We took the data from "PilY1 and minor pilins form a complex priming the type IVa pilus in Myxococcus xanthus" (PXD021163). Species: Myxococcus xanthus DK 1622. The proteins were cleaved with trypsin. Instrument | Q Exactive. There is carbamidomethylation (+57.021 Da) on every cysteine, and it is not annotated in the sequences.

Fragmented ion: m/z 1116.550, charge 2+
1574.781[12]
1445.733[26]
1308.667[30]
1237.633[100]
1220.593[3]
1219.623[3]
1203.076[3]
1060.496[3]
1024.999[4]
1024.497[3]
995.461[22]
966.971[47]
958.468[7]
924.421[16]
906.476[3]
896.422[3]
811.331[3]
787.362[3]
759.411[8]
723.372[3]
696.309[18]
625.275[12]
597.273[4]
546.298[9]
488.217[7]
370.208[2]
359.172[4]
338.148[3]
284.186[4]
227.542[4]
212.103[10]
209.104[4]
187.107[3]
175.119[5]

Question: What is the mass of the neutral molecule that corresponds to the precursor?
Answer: Neutral mass: 2231.085 Da; formula: (m/z − 1.00728) × 2.

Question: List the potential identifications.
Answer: {"AIDPNFEHAPSFFGGVGNLSR": "confident, 99%"}

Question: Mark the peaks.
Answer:
mz,ion
175.119,y1+
546.298,y5+
759.411,y8+
906.476,y9+
1237.633,y12+
1308.667,y13+
1445.733,y14+
723.372,y14++
1574.781,y15+
966.971,y18++
1024.497,y19++
787.362,b7+
924.421,b8+
995.461,b9+
1219.623,y12-H2O+
1220.593,y12-NH3+
958.468,y18-NH3++
896.422,a8+
209.104,internal-HA
212.103,internal-PN
338.148,internal-EHA
359.172,internal-PNF
488.217,internal-PNFE
625.275,internal-PNFEH
696.309,internal-PNFEHA
1024.999,y19++ isotope

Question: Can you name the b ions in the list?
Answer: b7, b8 and b9.

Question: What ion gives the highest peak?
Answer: The peak at m/z 1237.633 is assigned to y12+, which represents the last 12 residues (PSFFGGVGNLSR), charge 1+.

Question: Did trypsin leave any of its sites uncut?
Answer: The peptide contains none.